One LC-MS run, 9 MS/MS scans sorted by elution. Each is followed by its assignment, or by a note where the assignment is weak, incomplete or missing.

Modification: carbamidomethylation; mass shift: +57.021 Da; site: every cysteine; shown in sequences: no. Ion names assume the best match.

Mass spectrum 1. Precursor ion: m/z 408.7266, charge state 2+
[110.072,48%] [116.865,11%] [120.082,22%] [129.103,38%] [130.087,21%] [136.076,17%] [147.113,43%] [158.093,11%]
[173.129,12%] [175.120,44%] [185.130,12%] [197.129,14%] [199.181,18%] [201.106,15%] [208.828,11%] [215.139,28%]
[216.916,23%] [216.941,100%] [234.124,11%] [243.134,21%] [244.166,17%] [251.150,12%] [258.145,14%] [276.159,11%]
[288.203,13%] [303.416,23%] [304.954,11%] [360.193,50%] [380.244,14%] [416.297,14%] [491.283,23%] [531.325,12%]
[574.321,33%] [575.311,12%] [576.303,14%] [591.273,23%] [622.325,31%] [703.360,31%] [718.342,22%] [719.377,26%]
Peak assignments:
* 147.11 = y1 +K
* 276.16 = y2 +E
* 574.32 = y5 +ALN
* 703.36 = y6 +E
* 243.13 = b2 +IE
* 129.10 = y1-18
* 130.09 = y1-17
* 258.15 = y2-18
* 215.14 = a2
Best candidate: IEALNEK
Est. probability: 70%

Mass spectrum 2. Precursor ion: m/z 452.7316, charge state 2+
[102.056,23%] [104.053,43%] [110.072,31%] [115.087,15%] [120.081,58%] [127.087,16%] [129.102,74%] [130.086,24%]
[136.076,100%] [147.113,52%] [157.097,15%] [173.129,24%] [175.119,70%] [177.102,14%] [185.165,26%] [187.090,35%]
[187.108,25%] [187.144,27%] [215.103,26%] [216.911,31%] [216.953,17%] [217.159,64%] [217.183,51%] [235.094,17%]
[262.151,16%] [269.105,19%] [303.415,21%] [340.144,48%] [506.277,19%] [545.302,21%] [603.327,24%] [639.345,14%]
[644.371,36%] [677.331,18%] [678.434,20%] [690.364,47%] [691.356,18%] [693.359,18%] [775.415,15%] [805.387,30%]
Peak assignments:
* 175.12 = y1 +R
* 262.15 = y2 +S
* 506.28 = y4 +ML
* 603.33 = y5 +P
* 690.36 = y6 +S
* 805.39 = y7 +D
* 215.10 = b2 +VD
* 187.11 = a2
* 104.05 = imm. M
Best candidate: VDSPMLSR
Est. probability: 90%

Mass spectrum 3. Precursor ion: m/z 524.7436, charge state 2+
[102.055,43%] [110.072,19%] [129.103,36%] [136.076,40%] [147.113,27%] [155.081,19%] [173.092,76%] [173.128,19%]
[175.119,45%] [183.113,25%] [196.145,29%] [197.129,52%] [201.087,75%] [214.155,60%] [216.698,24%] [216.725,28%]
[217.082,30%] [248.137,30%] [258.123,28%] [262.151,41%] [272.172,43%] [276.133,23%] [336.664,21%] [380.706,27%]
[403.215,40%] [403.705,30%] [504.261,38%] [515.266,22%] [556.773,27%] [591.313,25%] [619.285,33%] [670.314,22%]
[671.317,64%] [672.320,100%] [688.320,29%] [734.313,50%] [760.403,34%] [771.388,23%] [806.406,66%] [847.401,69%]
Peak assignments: -
Best candidate: unidentified
Part of the spectrum fits: AELDDTPMR (2+), giving y1 175.12, b2 201.09, y3 403.22, y4 504.26, y5 619.29, y6 734.31, y7 847.40

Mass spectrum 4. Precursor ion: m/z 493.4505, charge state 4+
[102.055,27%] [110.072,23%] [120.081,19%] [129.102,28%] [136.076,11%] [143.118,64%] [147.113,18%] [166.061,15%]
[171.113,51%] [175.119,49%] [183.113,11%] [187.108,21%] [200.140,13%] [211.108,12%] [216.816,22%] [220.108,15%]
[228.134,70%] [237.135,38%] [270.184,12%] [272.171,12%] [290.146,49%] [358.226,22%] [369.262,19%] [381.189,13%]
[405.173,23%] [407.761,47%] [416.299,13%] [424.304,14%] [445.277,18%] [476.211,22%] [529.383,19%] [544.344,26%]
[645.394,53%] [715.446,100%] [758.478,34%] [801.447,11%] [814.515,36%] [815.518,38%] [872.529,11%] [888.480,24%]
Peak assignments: -
Best candidate: unassigned
Part of the spectrum fits: GLVGEIIKR (2+), giving b2 171.11, y1 175.12, b3 270.18, y3 416.30, y4 529.38, y6 715.45, y7 814.52

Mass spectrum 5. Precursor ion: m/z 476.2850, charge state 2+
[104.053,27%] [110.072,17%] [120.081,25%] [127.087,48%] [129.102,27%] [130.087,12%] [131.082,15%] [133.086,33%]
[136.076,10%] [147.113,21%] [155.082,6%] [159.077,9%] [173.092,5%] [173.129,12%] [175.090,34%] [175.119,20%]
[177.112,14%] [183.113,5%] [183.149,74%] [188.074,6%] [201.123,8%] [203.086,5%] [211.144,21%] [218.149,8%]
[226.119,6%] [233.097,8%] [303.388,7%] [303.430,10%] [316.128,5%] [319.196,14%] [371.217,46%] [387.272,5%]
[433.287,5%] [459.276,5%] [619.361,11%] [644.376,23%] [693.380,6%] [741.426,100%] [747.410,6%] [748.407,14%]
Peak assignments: -
Best candidate: unassigned

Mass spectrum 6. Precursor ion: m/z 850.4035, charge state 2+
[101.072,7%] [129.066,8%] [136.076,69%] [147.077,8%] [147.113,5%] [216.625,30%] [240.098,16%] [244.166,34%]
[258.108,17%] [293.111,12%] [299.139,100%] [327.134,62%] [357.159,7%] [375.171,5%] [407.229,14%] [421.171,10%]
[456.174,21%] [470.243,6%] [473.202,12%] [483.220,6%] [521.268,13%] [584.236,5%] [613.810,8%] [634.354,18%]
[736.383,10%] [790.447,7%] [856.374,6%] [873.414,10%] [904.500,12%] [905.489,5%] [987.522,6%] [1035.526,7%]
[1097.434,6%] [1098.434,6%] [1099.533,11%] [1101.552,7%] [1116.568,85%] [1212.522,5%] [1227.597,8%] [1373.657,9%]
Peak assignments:
* 147.11 = y1 +K
* 244.17 = y2 +P
* 407.23 = y3 +Y
* 521.27 = y4 +N
* 634.35 = y5 +L
* 790.45 = y7 +GV
* 904.50 = y8 +N
* 1116.57 = y10 +PD
* 1373.66 = y12 +EQ
* 327.13 = b2 +YY
* 456.17 = b3 +E
* 584.24 = b4 +Q
* 1099.53 = y10-17
* 1227.60 = y11-17
* 613.81 = y11-18^2+
* 299.14 = a2
* 240.10 = EQ-18 internal
* 258.11 = EQ internal
* 293.11 = YE internal
* 421.17 = YEQ internal
* 483.22 = PDNGV internal
* 101.07 = imm. Q
* 136.08 = imm. Y
Best candidate: YYEQPDNGVLNYPK
Est. probability: 99%

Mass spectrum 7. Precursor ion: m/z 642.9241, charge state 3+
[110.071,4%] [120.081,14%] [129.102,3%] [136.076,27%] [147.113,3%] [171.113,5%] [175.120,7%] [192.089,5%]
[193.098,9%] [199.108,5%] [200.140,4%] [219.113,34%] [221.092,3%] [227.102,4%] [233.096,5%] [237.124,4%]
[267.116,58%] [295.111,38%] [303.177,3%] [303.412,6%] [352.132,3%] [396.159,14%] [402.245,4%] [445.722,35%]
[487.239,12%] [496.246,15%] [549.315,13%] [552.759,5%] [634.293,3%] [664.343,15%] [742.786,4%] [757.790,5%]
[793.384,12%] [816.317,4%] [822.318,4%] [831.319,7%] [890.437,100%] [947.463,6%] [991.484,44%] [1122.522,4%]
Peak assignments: -
Best candidate: unknown

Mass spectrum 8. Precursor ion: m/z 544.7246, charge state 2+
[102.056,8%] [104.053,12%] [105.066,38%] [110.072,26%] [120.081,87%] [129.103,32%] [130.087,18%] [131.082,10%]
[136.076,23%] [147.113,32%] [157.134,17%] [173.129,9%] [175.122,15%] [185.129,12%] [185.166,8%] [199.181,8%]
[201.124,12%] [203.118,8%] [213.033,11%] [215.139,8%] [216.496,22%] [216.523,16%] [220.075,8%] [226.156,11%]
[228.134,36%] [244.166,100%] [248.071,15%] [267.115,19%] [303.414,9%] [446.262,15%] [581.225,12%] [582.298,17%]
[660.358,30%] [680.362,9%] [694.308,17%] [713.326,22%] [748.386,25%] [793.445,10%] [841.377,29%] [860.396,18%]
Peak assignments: -
Best candidate: no peptide assigned

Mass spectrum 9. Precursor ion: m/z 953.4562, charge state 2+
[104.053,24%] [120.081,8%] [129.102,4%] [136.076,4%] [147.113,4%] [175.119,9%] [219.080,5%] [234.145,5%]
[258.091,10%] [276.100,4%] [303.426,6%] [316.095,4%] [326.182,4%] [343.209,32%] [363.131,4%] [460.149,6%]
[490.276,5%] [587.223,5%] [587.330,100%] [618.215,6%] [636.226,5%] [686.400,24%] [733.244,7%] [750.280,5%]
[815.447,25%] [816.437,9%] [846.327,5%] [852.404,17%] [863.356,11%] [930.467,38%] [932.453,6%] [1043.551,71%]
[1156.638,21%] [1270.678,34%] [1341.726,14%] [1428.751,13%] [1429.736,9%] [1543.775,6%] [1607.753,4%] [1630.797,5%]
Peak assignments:
* 175.12 = y1 +R
* 343.21 = y3 +PA
* 490.28 = y4 +F
* 587.33 = y5 +P
* 686.40 = y6 +V
* 815.45 = y7 +E
* 930.47 = y8 +D
* 1043.55 = y9 +L
* 1156.64 = y10 +I
* 1270.68 = y11 +N
* 1341.73 = y12 +A
* 1428.75 = y13 +S
* 1543.78 = y14 +D
* 1630.80 = y15 +S
* 276.10 = b3 +GSM
* 363.13 = b4 +S
* 636.23 = b7 +DSA
* 750.28 = b8 +N
* 863.36 = b9 +I
* 326.18 = y3-17
* 258.09 = b3-18
* 460.15 = b5-18
* 618.22 = b7-18
* 733.24 = b8-17
* 846.33 = b9-17
* 219.08 = SM internal
* 104.05 = imm. M
* 120.08 = imm. F
Best candidate: GSMSDSANILDEVPFPAR
Est. probability: 99%

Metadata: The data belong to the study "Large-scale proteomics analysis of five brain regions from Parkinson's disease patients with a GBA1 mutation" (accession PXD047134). Sample: Homo sapiens. Tissue lysed in 5% SDS, S-Trap digestion with trypsin, nanoUPLC C18 (T3 HSS) 150 min gradient, Q Exactive HFX, data-dependent acquisition Top20. Sample details: material: brain tissue; clinical group: idiopathic Parkinson's disease. Proteins were subjected to digestion with trypsin. Fragmentation: HCD.